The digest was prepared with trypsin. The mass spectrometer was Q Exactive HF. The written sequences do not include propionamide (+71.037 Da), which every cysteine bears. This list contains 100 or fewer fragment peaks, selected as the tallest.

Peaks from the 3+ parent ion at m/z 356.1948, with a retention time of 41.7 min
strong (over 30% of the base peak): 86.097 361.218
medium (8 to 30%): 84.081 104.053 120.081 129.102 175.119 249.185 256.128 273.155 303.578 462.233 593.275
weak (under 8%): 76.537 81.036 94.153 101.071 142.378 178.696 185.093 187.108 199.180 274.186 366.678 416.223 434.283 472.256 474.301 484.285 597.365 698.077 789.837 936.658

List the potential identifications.
KAFDMISVR (secure, 99%)

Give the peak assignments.
  84.081 immonium K-NH3
  86.097 immonium L/I
  104.053 immonium M
  120.081 immonium F
  175.119 y1
  187.108 internal-SV
  274.186 y2
  361.218 y3
  462.233 b4
  474.301 y4
  593.275 b5

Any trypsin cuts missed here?
Uncut after K1; total 1.

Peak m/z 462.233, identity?
The signal at m/z 462.233 is annotated b4: the first 4 residues (KAFD), charge 1+.

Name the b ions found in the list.
b4 and b5.

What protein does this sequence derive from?
GIPC PDZ domain containing family member 1 (GIPC1, E1BJQ7), residues 216 to 224.